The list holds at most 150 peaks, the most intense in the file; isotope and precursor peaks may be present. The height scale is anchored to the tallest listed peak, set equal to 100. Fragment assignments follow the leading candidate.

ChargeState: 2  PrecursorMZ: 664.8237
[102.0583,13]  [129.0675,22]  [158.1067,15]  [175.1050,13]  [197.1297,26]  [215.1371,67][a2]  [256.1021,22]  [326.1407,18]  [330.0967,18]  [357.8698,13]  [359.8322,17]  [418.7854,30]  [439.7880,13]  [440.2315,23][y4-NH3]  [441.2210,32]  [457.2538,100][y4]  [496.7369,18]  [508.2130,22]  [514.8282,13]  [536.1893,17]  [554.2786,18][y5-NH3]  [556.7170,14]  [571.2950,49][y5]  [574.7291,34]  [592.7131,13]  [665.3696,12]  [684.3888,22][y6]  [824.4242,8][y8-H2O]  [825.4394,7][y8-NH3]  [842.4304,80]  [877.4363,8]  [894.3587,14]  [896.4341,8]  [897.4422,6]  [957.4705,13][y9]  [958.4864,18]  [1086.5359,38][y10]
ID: EIEDGTLNPGQR 90%
Chemical formula: C54H89N17O22; Monoisotopic mass: 1327.6368 Da; Error: -3.0 ppm; Explained intensity: 40%; Bonds covered: 5 of 11; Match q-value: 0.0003; Protein's organism: Corynebacterium glutamicum; Neutral mass: 1327.633 Da; Order not shown by the fragments: E1-I2, D4-T6, P9-R12

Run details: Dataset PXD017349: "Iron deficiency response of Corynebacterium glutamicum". Taxon: Corynebacterium glutamicum ATCC 13032. The study examines how the soil bacterium Corynebacterium glutamicum adjusts its proteome to iron limitation during growth in glucose minimal medium. Wild-type cells were grown with regular (36 µM) or low (1 µM) iron in biological triplicates, with technical replicates, and harvested in late exponential phase. They were analysed by shotgun nanoLC-MS/MS and SWATH-MS quantification. Recorded for this sample: strain: ATCC 13032; genotype: wild type; material: cells; medium: glucose minimal medium; time: late exponential phase; treatment: regular iron; dose: 36 µM iron. Proteins were digested with trypsin. The measurements were made on TripleTOF 6600.